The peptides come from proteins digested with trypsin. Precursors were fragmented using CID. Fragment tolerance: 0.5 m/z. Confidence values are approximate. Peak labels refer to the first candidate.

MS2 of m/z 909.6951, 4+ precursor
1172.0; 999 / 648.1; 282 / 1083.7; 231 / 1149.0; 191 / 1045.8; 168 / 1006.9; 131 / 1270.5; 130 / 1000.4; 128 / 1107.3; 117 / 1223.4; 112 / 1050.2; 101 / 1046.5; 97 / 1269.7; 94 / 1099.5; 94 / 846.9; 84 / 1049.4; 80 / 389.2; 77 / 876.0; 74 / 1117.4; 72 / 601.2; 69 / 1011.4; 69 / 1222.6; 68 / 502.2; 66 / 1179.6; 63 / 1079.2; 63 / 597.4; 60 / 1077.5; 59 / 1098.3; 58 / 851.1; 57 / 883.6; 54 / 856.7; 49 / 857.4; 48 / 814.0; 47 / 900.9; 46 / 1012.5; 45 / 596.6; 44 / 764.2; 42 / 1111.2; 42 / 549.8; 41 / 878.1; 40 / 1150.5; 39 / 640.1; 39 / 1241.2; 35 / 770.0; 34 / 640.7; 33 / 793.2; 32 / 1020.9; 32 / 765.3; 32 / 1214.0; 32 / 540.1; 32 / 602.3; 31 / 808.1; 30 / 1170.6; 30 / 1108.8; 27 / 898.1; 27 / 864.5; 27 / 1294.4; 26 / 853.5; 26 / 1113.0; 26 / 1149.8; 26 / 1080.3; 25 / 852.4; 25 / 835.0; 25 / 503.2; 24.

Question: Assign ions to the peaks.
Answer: 1172.0 = b(19)++, 1270.5 = y(22)-NH3++ or y(22)-H2O++, 1000.4 = b(16)++, 1107.3 = b(18)++, 1269.7 = b(21)++, 1049.4 = b(17)++ or y(28)+++, 389.2 = y(3), 601.2 = y(5), 1222.6 = y(21)++, 502.2 = y(4), 1150.5 = y(19)++, 602.3 = y(5) M+1, 503.2 = y(4) M+1

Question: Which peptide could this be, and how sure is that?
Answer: (tmt)-FLC(cam)DEGAGISGDYIDRVDEPVSC(cam)SYVLTIR, probability 99%

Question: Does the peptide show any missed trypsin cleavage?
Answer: 1, after R16.